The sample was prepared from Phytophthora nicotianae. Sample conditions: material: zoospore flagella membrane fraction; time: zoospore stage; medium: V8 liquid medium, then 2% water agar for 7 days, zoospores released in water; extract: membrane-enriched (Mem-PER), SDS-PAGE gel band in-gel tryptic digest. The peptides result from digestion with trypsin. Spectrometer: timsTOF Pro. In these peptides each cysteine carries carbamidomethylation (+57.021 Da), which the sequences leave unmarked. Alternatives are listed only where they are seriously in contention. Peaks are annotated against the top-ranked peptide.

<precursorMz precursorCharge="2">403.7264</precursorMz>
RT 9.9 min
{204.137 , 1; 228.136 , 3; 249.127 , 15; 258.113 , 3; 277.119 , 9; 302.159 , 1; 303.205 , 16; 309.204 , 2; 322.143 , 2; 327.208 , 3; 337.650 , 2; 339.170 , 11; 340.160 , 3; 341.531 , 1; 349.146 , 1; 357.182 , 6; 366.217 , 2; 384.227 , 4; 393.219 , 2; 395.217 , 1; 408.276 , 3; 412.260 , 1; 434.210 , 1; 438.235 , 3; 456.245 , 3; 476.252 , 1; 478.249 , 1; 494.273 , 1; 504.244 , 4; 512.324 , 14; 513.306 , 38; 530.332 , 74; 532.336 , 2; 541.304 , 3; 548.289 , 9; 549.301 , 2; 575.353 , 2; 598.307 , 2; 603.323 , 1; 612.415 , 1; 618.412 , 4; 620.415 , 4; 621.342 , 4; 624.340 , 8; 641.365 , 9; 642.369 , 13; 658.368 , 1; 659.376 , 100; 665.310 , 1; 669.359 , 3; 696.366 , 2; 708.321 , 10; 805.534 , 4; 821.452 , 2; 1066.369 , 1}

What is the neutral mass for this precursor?
Taking the proton mass 1.00728 off the m/z and then multiplying by 2 gives 805.438 Da.

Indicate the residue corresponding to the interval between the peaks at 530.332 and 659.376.
The residue matching the gap of 129.044 is glutamate (E), residue mass 129.043.

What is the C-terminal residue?
It is lysine (K).

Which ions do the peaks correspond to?
204.137 y2; 228.136 internal-QV; 249.127 a2; 277.119 b2; 303.205 y3; 339.170 internal-EQV-H2O; 357.182 internal-EQV; 384.227 internal-QVVG; 395.217 prec-NH3²⁺; 456.245 internal-EQVV; 476.252 a4; 504.244 b4; 513.306 y5-NH3; 530.332 y5; 603.323 b5; 641.365 y6-H2O; 659.376 y6

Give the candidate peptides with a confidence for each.
* FEQVVGK [90%]

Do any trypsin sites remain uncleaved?
Zero.

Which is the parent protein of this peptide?
Calreticulin (L914_03339, W2NYX4), residues 84 to 90 (other genes whose proteins hold it: 3).

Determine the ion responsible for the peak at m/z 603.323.
What appears at m/z 603.323 is b5, namely the first 5 residues (FEQVV), charge 1+.

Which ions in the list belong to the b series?
b2, b4 and b5.